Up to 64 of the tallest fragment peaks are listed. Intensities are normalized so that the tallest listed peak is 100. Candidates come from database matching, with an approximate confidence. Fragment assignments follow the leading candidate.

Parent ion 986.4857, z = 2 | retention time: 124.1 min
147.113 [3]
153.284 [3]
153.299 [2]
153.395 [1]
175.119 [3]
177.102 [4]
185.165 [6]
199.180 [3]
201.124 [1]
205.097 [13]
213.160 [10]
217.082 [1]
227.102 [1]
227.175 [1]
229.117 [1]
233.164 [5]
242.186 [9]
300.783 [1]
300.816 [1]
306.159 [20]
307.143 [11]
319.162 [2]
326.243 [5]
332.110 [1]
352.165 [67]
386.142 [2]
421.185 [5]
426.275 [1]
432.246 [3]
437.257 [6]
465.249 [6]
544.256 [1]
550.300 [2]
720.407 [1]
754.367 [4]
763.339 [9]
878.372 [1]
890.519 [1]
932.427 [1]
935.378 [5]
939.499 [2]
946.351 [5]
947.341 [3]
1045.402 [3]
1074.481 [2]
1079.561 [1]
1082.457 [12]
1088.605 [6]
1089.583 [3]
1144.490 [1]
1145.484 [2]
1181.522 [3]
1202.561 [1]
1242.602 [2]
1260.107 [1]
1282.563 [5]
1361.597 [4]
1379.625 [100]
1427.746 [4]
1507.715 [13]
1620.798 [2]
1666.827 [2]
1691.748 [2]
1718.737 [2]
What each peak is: [(175.12, "y1"), (306.16, "y2"), (421.19, "y3"), (763.34, "y6"), (878.37, "y7"), (935.38, "y8"), (1082.46, "y9"), (1181.52, "y10"), (1282.56, "y11"), (1379.63, "y12"), (1507.72, "y13"), (754.37, "y13++"), (1620.80, "y14"), (205.10, "b2"), (352.17, "b3"), (465.25, "b4"), (890.52, "b8"), (1666.83, "b15"), (1361.60, "y12-H2O"), (177.10, "a2"), (437.26, "a4"), (201.12, "TV internal"), (242.19, "IK internal")]
Assignment: GFFIKPTVFGN(+0.98)VQDDMR (confidence 0.98)
PTMs: deamidation on N11
Calculated monoisotopic mass: 1970.9560 Da
Precursor error: +0.4 ppm
Intensity explained: 72%
Bond coverage: 13 of 16
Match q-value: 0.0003
Measured neutral mass: 1970.957 Da

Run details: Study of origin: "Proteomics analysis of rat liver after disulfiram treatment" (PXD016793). The sample was sourced from Rattus norvegicus. Sample details: strain: Sprague-Dawley; material: liver; treatment: disulfiram; dose: 100 mg/kg body weight; medium: standard diet; time: 12 weeks. Digestion protease: trypsin. Fragmentation by HCD; spectra measured on Q Exactive.